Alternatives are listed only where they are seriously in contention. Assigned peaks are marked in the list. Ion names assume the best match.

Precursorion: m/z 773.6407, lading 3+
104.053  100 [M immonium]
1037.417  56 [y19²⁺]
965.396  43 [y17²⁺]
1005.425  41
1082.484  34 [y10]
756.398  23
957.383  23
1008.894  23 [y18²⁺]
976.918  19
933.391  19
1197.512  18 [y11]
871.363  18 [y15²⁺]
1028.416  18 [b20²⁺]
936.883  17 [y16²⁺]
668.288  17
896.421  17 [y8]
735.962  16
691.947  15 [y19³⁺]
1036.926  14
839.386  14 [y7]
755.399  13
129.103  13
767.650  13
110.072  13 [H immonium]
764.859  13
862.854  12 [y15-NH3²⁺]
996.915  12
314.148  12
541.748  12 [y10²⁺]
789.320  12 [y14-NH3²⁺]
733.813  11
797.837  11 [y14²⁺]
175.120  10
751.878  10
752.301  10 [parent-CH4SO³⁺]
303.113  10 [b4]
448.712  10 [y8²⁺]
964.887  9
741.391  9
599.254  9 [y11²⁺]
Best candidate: GGMGSGMM[+15.9949]Q[+0.9840]MHDGEGPHRGQNM, probability 0.45; GGMGSGMMQ[+0.9840]M[+15.9949]HDGEGPHRGQNM, probability 0.05; GGMGSGM[+15.9949]MQ[+0.9840]MHDGEGPHRGQNM, probability 0.05; something else, probability 0.45
The site of the modification is ambiguous.
Precursor neutral mass: 2317.900 Da

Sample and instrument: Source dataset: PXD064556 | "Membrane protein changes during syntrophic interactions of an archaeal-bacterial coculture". Species listed for the study: Nitratidesulfovibrio vulgaris str. Hildenborough and Methanococcus maripaludis S2. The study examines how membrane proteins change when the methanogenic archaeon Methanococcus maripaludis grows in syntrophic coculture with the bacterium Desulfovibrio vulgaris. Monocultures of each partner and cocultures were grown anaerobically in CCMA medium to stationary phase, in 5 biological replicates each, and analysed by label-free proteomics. The sample: material: whole cells; medium: CCMA medium, anaerobic, 37 °C; time: stationary phase. Protease used: trypsin. The fragmentation method was HCD, and the measurements were made on Orbitrap Exploris 480.